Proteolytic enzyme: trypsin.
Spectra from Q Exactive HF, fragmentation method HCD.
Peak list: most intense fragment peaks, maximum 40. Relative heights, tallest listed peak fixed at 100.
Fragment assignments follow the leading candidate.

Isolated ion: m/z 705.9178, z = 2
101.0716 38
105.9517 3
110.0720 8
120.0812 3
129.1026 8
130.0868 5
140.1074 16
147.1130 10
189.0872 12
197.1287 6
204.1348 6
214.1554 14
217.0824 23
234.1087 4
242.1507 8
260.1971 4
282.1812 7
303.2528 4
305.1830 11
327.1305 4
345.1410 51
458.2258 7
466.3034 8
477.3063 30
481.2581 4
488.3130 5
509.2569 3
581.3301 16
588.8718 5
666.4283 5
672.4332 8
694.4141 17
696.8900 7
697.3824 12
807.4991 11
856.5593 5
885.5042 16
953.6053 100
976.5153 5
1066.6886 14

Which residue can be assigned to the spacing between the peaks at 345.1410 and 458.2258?
A residue mass of 113.0841, that of leucine or isoleucine (L/I), matches the observed gap of 113.0848.

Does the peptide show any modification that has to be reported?
Yes, it bears propionylation on K6 and propionylation on K7.

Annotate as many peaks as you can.
147.1130 → y(1)
260.1971 → y(2)
488.3130 → y(4)
672.4332 → y(5)
856.5593 → y(6)
953.6053 → y(7)
477.3063 → y(7)²⁺
1066.6886 → y(8)
217.0824 → b(2)
345.1410 → b(3)
458.2258 → b(4)
129.1026 → y(1)-H2O
130.0868 → y(1)-NH3
588.8718 → y(9)-H2O²⁺
327.1305 → b(3)-H2O
189.0872 → a(2)
214.1554 → internal QL-CO
242.1507 → internal QL
282.1812 → internal PK(prop)
466.3034 → internal PK(prop)K(prop)
581.3301 → internal PK(prop)K(prop)D
694.4141 → internal PK(prop)K(prop)DI
807.4991 → internal PK(prop)K(prop)DII
101.0716 → immonium Q

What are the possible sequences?
SEQLPK(prop)K(prop)DIIK [0.90]